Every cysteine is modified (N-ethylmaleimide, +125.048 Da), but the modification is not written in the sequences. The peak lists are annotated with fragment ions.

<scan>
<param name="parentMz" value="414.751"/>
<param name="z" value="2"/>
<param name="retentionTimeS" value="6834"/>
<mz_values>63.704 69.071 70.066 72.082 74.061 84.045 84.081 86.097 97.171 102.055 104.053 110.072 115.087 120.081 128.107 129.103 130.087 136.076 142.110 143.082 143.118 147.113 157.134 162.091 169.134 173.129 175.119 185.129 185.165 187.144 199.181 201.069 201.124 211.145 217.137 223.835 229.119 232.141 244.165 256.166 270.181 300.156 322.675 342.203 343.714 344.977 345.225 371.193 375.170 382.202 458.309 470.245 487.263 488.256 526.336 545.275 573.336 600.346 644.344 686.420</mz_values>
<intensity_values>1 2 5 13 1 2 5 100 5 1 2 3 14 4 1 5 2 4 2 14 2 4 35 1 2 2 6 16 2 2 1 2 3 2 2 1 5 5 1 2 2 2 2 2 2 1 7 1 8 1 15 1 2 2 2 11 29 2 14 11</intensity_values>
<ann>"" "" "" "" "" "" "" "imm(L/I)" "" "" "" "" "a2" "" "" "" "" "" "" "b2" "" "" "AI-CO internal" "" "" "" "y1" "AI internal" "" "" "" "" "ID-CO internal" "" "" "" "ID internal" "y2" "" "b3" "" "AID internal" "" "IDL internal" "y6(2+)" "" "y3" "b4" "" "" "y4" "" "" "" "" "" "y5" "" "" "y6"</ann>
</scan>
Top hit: AAIDLLGR - confident, 99%
Modified residues: none | Monoisotopic mass: 827.4865 Da | Share of listed intensity explained: 67% | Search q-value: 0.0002 | Protein match: Rabconnectin-3B, isoform A (Rbcn-3B, Q9W543) | Precursor neutral mass: 827.487 Da

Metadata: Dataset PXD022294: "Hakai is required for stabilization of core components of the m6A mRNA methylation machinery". The sample is from Drosophila melanogaster. Conditions of this sample: strain: S2R+; material: cells; genotype: control knockdown (lacZ dsRNA). Enzymatic digestion was performed using trypsin. The spectra come from Q Exactive Plus, and fragmentation was by HCD.